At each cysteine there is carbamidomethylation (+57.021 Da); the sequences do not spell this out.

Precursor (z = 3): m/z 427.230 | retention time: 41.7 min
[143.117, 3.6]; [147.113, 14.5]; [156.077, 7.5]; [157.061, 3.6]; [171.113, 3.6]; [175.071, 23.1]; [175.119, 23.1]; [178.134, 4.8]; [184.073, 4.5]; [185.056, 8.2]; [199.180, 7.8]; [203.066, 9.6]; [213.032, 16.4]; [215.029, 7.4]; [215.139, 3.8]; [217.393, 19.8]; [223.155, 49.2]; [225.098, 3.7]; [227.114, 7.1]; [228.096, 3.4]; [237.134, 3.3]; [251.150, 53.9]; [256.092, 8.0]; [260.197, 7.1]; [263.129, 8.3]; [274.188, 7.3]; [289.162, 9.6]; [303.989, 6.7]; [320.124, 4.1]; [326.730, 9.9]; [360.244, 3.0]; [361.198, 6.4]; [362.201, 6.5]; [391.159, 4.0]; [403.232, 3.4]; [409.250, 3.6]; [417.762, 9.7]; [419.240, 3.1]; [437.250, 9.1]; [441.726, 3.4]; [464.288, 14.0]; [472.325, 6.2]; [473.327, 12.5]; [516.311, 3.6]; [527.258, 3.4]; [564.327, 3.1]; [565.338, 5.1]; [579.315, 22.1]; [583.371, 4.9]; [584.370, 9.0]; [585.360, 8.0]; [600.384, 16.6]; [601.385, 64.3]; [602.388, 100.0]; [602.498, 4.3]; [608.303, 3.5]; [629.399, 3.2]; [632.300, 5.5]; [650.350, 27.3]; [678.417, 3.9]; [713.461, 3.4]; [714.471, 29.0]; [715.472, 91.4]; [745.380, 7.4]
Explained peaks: 175.119 y1 | 199.180 a2 | 289.162 y2 | 441.726 y7^2+ | 527.258 y9^2+ | 632.300 y5 | 745.380 y6
Assignment: IINGHIDLDNR (very likely, 90%)
Chemical formula: C54H90N18O18
Monoisotopic mass: 1278.6680 Da
Share of listed intensity explained: 7%
From protein: E3 UFM1-protein ligase 1 (UFL1, A1A4I9)
Protein positions: 164-174
Organism: Bos taurus
Order not shown by the fragments: N3-G4, D7-D9

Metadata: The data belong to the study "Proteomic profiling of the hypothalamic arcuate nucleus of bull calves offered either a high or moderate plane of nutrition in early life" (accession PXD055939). The sample is from Bos taurus. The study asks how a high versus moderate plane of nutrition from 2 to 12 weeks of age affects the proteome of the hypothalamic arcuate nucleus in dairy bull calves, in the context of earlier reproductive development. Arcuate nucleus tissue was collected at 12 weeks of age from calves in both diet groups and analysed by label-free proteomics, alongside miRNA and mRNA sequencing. Conditions of this sample: material: hypothalamic arcuate nucleus. Enzyme used for proteolysis: trypsin. The mass spectrometer used was Q Exactive HF, with HCD as the fragmentation method.